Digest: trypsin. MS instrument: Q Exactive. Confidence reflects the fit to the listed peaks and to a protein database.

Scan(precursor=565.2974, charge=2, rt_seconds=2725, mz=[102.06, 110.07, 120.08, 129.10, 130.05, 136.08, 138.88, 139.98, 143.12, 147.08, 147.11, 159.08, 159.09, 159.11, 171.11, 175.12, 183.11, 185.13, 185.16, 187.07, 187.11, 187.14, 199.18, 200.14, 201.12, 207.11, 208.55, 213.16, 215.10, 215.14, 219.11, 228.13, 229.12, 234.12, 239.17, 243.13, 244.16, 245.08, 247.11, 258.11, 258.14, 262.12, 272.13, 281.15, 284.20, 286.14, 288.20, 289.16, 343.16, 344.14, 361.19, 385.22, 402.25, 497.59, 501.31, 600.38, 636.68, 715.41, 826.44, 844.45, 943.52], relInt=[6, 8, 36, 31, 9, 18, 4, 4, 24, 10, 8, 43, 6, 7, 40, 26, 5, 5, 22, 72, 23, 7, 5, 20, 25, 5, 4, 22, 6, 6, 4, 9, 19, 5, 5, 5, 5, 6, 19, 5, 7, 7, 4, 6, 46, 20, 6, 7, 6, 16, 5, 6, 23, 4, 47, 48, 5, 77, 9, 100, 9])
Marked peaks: 102.06 [Imm-E] | 143.12 [int(AV-CO)] | 159.08 [a2] | 171.11 [int(AV)] | 175.12 [y1] | 185.16 [int(VL-CO)] | 187.07 [b2] | 187.11 [int(DV-CO)] | 200.14 [int(LN-CO)] | 201.12 [int(VE-CO)] | 213.16 [int(VL)] | 215.10 [int(DV)] | 228.13 [int(LN)] | 229.12 [int(VE)] | 245.08 [int(ED)] | 258.14 [a3] | 272.13 [y2-NH3] | 286.14 [b3] | 289.16 [y2] | 344.14 [int(VED)] | 385.22 [y3-NH3] | 402.25 [y3] | 501.31 [y4] | 600.38 [y5] | 715.41 [y6] | 826.44 [y7-H2O] | 844.45 [y7] | 943.52 [y8]
Candidate: DAVEDVVLNR 99%
Chemical formula: C47H80N14O18; Bond coverage: 8 of 9; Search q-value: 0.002; Precursor neutral mass: 1128.580 Da